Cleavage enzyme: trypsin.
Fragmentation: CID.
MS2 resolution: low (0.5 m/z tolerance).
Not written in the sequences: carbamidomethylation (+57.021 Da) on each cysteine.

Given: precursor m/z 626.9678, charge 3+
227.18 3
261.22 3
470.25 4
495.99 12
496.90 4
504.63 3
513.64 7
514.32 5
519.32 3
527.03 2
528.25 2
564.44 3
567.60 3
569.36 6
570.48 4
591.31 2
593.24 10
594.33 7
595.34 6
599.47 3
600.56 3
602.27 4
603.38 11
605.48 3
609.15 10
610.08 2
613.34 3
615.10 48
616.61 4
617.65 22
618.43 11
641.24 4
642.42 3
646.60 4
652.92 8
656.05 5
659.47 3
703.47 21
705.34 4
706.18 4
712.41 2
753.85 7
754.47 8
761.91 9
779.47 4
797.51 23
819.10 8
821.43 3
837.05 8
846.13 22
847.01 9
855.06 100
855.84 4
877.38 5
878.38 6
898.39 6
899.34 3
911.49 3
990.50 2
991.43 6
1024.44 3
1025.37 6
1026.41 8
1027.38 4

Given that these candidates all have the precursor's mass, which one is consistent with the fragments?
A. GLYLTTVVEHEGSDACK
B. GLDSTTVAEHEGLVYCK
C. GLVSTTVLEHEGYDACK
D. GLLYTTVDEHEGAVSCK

Best fit: B
Looking at matched b and y ions, we get 3 for A, 14 for B, 5 for C and 3 for D.

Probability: 0.99
Marked peaks:
m/z 470.25: y3
m/z 569.36: y4
m/z 599.47: b12++
m/z 603.38: y10++
m/z 652.92: y11++
m/z 703.47: y12++
m/z 705.34: b14++
m/z 753.85: y13++
m/z 797.51: y14++
m/z 846.13: y15-H2O++
m/z 855.06: y15++
m/z 911.49: y16++